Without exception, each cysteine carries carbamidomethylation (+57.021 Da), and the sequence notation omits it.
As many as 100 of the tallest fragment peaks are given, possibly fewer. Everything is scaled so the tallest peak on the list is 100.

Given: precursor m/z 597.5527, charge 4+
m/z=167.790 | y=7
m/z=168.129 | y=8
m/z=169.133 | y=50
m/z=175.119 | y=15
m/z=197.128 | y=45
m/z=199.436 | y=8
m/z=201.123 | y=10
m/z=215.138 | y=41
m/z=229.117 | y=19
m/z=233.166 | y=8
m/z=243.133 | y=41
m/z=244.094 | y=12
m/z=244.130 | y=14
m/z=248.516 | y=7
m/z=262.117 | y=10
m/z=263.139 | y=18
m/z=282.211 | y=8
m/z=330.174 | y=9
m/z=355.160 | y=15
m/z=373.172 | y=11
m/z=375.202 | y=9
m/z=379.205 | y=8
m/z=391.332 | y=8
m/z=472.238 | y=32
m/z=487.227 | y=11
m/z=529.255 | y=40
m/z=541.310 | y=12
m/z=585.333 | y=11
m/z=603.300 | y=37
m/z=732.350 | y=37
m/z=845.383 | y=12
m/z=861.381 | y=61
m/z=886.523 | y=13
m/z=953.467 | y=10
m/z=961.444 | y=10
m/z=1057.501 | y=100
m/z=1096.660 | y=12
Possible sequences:
1) SGVEVLFNELEIPVEEHSFGR: 99%
Matched intensity: 80%; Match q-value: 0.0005; Species: Mus musculus; Order not fixed by the main ion series: S1-V3, F7-I12, P13-V14, H17-S18, F19-G20
Marked peaks: 169.133: PV-CO internal, 175.119: y(1), 197.128: PV internal, 201.123: VE-CO internal, 215.138: EL-CO internal, 229.117: VE internal, 243.133: EL internal, 244.094: NE internal, 244.130: b(3), 262.117: FN internal, 355.160: b(4)-H2O, 373.172: b(4), 375.202: LFN internal, 379.205: y(3), 472.238: b(5), 529.255: y(9) 2+, 585.333: b(6), 603.300: y(5), 732.350: y(6), 861.381: y(7), 1057.501: y(9)

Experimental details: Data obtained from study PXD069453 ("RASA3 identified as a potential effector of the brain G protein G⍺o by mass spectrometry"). The sample was taken from Mus musculus. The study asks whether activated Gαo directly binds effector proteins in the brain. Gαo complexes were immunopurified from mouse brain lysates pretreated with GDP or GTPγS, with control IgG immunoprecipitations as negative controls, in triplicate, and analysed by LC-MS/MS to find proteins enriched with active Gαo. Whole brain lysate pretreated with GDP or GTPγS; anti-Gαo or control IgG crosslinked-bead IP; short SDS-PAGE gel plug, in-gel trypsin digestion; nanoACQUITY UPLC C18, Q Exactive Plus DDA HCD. Experimental condition: material: whole brain lysate immunoprecipitate; treatment: control IgG IP; extract: gel plug in-gel tryptic digest. Proteolytic enzyme: trypsin. MS2 spectra: HCD, acquired on Q Exactive Plus.